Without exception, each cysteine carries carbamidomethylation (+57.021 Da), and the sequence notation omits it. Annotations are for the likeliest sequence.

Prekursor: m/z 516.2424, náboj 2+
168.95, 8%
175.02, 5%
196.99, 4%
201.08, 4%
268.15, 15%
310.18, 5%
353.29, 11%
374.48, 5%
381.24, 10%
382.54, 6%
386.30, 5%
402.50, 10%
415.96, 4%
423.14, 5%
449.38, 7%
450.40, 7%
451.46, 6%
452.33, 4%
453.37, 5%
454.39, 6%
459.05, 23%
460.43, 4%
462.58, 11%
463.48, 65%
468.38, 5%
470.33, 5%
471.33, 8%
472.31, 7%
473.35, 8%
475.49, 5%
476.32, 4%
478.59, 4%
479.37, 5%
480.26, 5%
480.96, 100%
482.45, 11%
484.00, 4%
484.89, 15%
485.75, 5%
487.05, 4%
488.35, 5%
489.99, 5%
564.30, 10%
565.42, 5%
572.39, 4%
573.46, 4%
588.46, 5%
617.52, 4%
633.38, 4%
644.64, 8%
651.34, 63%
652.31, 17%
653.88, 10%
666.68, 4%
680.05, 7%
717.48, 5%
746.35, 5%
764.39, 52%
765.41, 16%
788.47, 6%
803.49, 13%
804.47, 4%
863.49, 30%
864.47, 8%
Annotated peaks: y1 +R 175.02; y3 +S[Phospho]K 470.33; y4 +T[Phospho] 651.34; y5 +I 764.39; b3 +VPA 268.15; b4 +I 381.24; y5-H2O 746.35; a4 353.29; y4 isotope 652.31; y5 isotope 765.41
Possible identities: {"VPAIT[Phospho]S[Phospho]KR": "95%"}
Theoretical neutral mass: 1030.4614 Da
Precursor error: +8.6 ppm
Matched intensity: 27%
Bond coverage: 4 of 7
Order not shown by the fragments: V1-A3, S6-K7

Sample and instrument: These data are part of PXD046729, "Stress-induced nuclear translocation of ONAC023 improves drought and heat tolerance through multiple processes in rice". The sample derives from Oryza sativa. The study asks how the rice NAC transcription factor ONAC023 is moved into the nucleus under drought and heat stress. Anti-FLAG immunoprecipitation followed by mass spectrometry was done on seedlings of a line overexpressing FLAG-tagged ONAC023 and on wild-type seedlings, after drought or heat stress, in two repeats, to find interacting proteins. Conditions of this sample: strain: Zhonghua 11 (japonica); material: seedlings; extract: anti-FLAG immunoprecipitation, in-gel trypsin digest. The spectra were recorded on LTQ Orbitrap Velos. Fragment tolerance: 0.5 m/z.